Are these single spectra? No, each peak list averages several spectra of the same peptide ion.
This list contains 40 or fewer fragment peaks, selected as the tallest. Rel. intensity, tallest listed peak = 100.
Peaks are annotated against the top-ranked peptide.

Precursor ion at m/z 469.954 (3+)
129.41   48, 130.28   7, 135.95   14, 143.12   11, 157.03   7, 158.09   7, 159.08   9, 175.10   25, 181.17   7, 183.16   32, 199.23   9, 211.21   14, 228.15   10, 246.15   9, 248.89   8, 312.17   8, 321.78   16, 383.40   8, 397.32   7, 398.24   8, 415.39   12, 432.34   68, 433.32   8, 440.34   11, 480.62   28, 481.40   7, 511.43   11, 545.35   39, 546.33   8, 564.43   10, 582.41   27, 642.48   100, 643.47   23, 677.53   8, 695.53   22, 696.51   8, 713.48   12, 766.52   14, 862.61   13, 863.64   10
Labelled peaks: 175.10 [y1], 246.15 [y2], 432.34 [y3], 545.35 [y4], 642.48 [y5], 321.78 [y5(2+)], 713.48 [y6], 481.40 [b5], 582.41 [b6], 695.53 [b7], 766.52 [b8], 158.09 [y1-NH3], 564.43 [b6-H2O], 677.53 [b7-H2O], 228.15 [a3 or y2-H2O], 159.08 [Imm-W], 433.32 [y3+i], 546.33 [y4+i], 643.47 [y5+i], 696.51 [b7+i]
Peptide matches:
#1 GVVKPTIAPIWAR, probability 0.99
Modified residues: none
Intensity explained: 61%
Residues whose order the peaks leave open: G1-P5

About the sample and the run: The sample comes from Zea mays. Frag. method: HCD. Fragment tolerance: 0.5 m/z.